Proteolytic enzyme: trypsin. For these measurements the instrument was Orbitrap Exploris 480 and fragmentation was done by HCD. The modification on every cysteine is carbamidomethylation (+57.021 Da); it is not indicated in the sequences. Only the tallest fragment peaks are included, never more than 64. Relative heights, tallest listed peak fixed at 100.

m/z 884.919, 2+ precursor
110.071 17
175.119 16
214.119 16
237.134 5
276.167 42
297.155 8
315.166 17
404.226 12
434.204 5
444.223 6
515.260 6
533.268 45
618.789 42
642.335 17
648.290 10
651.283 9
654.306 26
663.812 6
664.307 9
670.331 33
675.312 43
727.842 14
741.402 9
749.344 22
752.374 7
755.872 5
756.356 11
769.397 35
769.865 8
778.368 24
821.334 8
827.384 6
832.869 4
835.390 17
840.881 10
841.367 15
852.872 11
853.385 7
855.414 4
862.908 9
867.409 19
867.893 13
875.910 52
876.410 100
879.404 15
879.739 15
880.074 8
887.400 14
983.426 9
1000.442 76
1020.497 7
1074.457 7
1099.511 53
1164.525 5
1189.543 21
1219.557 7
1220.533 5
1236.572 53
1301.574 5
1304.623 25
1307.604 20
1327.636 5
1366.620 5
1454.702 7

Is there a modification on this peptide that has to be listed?
No, there is none to report.

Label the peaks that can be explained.
175.119 = y1 +R, 276.167 = y2 +T, 404.226 = y3 +Q, 648.290 = y5 +DE, 749.344 = y6 +T, 1000.442 = y8 +NH, 1099.511 = y9 +V, 1307.604 = y11 +AH, 654.306 = y11^2, 727.842 = y12^2 +F, 778.368 = y13^2 +T, 835.390 = y14^2 +N, 214.119 = b2 +VN, 315.166 = b3 +T, 533.268 = b5 +FA, 670.331 = b6 +H, 769.397 = b7 +V, 1020.497 = b9 +NH, 1236.572 = b11 +TD, 618.789 = b11^2, 983.426 = y8-NH3, 297.155 = b3-H2O, 444.223 = b4-H2O, 515.260 = b5-H2O, 752.374 = b7-NH3, 1219.557 = b11-NH3, 642.335 = a6, 741.402 = a7, 875.910 = prec-H2O^2, 876.410 = prec-NH3^2, 237.134 = int. HV, 434.204 = int. NTFA, 110.071 = immonium H

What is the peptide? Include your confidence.
VNTFAHVNHTDEQTR
Confidence in the match: high

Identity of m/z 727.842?
That's y12^2 at m/z 727.842, in other words the last 12 residues (FAHVNHTDEQTR), charge 2+.

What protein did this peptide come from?
Xylulose kinase (xylB_2, A0A6N2TVB5, Bacteroides intestinalis), residues 283 to 297; it is shared, with other genes numbering 4.